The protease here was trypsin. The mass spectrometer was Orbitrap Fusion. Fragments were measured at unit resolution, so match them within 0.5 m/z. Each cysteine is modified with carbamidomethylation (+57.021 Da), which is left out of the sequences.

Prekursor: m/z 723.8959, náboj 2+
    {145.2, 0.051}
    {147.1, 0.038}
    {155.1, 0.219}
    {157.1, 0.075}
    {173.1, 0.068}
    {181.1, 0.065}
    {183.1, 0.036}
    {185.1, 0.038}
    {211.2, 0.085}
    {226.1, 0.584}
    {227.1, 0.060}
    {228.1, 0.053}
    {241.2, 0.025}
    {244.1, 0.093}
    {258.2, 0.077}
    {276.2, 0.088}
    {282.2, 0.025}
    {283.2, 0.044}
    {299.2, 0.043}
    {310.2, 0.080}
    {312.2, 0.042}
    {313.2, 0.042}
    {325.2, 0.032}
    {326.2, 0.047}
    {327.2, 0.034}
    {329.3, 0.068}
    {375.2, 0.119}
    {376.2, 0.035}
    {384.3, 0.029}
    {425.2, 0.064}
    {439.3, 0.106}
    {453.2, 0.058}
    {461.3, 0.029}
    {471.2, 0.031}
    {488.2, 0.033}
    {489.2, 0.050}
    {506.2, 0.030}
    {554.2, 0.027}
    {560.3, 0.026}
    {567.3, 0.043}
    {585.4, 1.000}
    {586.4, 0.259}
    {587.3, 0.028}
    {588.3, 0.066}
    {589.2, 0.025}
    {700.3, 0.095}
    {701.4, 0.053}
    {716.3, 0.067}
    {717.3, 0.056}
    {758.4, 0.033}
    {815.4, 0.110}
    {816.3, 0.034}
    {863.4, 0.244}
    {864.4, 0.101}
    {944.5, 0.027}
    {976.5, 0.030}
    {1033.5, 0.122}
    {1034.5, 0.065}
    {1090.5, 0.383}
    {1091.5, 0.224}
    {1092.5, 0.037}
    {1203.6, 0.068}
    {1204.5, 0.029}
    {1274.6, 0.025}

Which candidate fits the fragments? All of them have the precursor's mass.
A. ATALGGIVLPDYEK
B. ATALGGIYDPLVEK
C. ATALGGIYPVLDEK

Answer: B
Count of matched b and y ions: 14 for A, 16 for B and 13 for C.

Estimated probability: 0.99
Fragment assignments: 145.2 (a2) | 147.1 (y1) | 155.1 (b2-H2O) | 173.1 (b2) | 226.1 (b3-H2O) | 244.1 (b3) | 258.2 (y2-H2O) | 276.2 (y2) | 329.3 (a4) | 375.2 (y3) | 376.2 (y3 M+1) | 453.2 (b6-H2O) | 488.2 (y4) | 585.4 (y5) | 586.4 (y5 M+1) | 700.3 (y6) | 701.4 (y6 M+1) | 863.4 (y7) | 864.4 (y7 M+1) | 976.5 (y8) | 1033.5 (y9) | 1034.5 (y9 M+1) | 1090.5 (y10) | 1091.5 (y10 M+1) | 1203.6 (y11) | 1204.5 (y11 M+1) | 1274.6 (y12)